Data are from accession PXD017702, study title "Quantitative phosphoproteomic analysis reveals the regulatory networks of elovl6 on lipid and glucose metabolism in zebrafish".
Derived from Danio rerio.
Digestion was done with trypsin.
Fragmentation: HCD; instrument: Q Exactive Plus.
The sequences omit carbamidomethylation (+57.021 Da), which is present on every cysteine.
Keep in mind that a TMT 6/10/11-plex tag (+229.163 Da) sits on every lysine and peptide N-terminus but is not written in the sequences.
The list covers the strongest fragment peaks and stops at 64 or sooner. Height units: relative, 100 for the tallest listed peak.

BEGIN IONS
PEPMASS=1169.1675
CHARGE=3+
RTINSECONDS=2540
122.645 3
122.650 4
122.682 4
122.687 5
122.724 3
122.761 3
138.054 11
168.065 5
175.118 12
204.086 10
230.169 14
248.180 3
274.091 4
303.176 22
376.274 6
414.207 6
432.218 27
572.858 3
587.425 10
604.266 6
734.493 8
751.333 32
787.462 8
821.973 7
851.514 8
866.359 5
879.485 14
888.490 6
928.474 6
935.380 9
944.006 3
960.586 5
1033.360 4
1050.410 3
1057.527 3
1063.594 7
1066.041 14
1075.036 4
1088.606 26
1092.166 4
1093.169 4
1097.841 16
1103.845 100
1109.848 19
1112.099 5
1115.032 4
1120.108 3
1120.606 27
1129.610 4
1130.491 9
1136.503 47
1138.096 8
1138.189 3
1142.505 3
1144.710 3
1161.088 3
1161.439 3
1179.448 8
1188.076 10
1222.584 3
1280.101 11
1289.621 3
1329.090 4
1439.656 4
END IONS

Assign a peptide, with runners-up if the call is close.
KFPEALSWRS(ph)DEEDEDS(ph)DFGDEQR
Assignment confidence: 0.90
Other possibilities: KFPEALS(ph)WRSDEEDEDS(ph)DFGDEQR (prob. 0.10)
The fragments leave the site open.

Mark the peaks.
{"y1": 175.12, "cleaved tag": 230.17, "y2": 303.18, "y3-H2O": 414.21, "y3": 432.22, "b6++": 572.86, "b1": 587.43, "y5": 604.27, "b2": 734.49, "y6": 751.33, "b9++": 787.46, "b10-H3PO4++": 821.97, "y7": 866.36, "b11-H3PO4++": 879.49, "b11++": 928.47, "y8-H3PO4": 935.38, "b12-H3PO4++": 944.01, "b4": 960.59, "y8": 1033.36, "y9-H3PO4": 1050.41, "b14-H3PO4++": 1066.04, "b14++": 1115.03, "precursor-H3PO4+++": 1136.50, "b6": 1144.71, "y10-H3PO4": 1179.45, "b16-H3PO4++": 1188.08, "b18-H3PO4++": 1329.09}